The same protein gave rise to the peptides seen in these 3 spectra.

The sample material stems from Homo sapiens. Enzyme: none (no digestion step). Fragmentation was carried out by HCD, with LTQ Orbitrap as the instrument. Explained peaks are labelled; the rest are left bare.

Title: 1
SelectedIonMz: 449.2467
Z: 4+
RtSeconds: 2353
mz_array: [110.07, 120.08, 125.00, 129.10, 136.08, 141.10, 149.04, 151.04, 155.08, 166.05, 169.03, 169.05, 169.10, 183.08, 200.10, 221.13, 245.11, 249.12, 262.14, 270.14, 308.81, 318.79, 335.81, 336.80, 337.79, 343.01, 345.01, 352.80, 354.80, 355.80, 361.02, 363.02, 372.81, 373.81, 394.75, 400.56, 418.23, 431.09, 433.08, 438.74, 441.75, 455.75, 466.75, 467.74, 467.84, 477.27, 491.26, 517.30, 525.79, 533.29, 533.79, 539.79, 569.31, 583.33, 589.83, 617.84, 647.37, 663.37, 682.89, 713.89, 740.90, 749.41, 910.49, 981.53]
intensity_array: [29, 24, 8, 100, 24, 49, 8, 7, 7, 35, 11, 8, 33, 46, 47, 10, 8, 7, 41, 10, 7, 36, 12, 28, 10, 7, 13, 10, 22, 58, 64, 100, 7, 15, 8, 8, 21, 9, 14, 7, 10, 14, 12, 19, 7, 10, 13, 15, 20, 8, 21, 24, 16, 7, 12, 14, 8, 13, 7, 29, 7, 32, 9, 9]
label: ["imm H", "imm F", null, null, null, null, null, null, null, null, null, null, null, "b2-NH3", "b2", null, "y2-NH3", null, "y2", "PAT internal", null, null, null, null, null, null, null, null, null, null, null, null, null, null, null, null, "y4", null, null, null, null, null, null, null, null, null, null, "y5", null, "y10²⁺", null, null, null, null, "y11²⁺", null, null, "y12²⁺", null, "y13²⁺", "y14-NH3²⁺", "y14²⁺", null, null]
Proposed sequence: AQPATFLARSPHVGVKD (0.99)

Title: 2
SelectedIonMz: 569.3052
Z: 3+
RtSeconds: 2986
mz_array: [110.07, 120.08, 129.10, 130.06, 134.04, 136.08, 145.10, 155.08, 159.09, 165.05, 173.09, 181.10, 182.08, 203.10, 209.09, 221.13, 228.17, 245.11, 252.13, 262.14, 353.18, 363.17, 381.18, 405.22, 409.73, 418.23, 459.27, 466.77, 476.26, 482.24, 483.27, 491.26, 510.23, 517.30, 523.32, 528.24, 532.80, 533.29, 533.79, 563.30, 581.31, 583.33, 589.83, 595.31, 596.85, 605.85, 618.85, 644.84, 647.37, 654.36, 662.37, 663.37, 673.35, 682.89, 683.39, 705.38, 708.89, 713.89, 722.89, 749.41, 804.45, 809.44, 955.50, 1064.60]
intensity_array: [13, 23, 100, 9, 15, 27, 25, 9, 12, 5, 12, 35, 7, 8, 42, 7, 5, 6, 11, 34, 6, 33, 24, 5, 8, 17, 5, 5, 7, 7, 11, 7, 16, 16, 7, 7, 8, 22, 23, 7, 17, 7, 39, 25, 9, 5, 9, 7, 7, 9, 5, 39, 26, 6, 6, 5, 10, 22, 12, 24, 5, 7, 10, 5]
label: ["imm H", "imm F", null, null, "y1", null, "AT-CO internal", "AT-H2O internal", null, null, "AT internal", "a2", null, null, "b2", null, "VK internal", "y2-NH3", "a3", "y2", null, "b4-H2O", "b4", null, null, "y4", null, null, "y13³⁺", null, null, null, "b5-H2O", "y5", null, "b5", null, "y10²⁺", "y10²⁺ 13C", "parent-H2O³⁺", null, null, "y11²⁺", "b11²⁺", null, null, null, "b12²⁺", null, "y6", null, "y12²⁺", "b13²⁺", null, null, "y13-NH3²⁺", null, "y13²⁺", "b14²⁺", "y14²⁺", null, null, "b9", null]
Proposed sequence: (pyro)-QPATFLARSPHVGVKD (0.99)

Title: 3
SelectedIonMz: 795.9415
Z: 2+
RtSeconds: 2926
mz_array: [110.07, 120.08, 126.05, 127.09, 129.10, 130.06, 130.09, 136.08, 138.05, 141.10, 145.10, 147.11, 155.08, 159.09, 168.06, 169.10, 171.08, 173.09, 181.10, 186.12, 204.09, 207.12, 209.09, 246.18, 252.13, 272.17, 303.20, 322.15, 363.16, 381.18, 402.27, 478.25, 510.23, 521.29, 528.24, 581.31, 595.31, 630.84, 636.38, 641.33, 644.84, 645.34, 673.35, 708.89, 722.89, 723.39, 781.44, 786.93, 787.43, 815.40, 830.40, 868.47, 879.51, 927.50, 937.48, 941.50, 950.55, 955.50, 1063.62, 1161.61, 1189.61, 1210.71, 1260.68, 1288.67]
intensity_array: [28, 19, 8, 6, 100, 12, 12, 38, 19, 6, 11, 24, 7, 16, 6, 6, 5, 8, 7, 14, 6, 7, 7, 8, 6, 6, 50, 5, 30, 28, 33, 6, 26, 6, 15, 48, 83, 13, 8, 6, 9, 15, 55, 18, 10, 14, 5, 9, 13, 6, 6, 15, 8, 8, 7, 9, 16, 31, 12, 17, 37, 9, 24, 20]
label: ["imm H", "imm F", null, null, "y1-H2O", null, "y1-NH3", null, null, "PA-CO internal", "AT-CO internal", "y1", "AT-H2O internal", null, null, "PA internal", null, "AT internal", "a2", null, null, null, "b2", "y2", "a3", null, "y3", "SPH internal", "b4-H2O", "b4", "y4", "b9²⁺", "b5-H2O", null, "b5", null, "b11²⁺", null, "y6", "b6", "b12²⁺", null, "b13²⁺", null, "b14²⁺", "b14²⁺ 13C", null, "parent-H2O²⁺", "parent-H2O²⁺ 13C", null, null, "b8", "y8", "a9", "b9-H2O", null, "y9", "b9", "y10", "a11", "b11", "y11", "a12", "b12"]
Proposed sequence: (pyro)-QPATFLARSPHVGVK (0.99)

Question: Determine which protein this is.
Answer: Progranulin (GRN, P28799).

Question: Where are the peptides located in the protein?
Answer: AQPATFLARSPHVGVKD (502-518), QPATFLARSPHVGVK (503-517), QPATFLARSPHVGVKD (503-518).

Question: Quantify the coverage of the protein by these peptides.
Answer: The coverage comes to 17 of 593 residues, or 3%.